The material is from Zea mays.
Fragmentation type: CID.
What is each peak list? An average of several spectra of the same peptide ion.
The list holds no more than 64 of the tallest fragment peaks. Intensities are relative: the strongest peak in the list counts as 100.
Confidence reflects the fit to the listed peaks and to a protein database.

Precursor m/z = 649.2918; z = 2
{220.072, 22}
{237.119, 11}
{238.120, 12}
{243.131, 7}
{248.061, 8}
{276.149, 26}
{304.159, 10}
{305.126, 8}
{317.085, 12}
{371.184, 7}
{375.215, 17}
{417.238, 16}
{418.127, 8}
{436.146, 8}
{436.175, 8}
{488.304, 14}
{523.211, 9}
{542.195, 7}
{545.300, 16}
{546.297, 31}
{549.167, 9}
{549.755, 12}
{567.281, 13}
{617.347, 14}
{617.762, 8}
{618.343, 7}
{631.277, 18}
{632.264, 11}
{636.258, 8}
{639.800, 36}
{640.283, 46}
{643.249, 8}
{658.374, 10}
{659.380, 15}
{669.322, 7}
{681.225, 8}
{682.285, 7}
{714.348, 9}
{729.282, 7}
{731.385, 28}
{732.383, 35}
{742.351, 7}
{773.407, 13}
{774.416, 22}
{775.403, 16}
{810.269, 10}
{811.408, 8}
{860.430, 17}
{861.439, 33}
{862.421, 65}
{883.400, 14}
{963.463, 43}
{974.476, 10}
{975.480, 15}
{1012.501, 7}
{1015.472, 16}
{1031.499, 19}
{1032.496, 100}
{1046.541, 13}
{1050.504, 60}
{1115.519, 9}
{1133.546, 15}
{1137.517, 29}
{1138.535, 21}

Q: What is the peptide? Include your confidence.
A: C(cam)SSTMNELVEK
Probability: 0.99

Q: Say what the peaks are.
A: a2 (220.072), int EL (243.131), b2 (248.061), y2 (276.149), b3-H2O (317.085), y3 (375.215), b4-H2O (418.127), b4 (436.146), y4 (488.304), b5-H2O (549.167), y5 (617.347), y5 isotope (618.343), precursor-H2O 2+ (640.283), b6 (681.225), y6-NH3 (714.348), y6 (731.385), b7 (810.269), y7 (862.421), y8 (963.463), y9-H2O (1032.496), y9 (1050.504), y10 (1137.517), y10 isotope (1138.535)

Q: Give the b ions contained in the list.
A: b2, b4, b6 and b7.

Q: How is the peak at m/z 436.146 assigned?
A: What appears at m/z 436.146 is b4, namely the first 4 residues (CSST), charge 1+.

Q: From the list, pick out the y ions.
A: y2, y3, y4, y5, y6, y7, y8, y9 and y10.

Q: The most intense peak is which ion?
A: Ion: y9-H2O. m/z: 1032.496. Corresponds to the last 9 residues (STMNELVEK), charge 1+ after loss of water.